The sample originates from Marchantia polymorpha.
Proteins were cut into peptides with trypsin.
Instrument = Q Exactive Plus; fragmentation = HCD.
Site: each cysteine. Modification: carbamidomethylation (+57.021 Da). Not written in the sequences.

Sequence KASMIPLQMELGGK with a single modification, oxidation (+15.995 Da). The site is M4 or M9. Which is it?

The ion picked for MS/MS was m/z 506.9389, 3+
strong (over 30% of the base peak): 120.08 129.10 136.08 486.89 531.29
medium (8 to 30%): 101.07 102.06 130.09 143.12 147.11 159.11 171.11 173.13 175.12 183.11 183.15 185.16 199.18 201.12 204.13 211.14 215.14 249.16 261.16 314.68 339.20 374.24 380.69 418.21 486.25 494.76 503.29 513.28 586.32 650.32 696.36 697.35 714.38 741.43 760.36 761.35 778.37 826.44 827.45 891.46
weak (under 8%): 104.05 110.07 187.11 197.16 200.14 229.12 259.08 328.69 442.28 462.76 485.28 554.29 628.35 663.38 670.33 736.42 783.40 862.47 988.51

site: M9 | peptide: KASMIPLQM(+15.99)ELGGK. On the basis of y9^2 at 494.76, b5 at 531.29 and y6 at 650.32, the site that fits is M9, not M4.

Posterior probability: 0.99
Fragment ions:
mz,ion
147.11,y1
204.13,y2
261.16,y3
374.24,y4
650.32,y6
778.37,y7
891.46,y8
988.51,y9
494.76,y9^2
200.14,b2
418.21,b4
531.29,b5
628.35,b6
314.68,b6^2
741.43,b7
129.10,y1-18
130.09,y1-17
187.11,y2-17
485.28,y5-18
586.32,y6-64
714.38,y7-64
761.35,y7-17
380.69,y7-18^2
462.76,y9-64^2
183.11,b2-17
513.28,b5-18
143.12,int LG-28
171.11,int LG
183.15,int IP-28
211.14,int IP
339.20,int PLQ
101.07,imm Q
102.06,imm E
104.05,imm M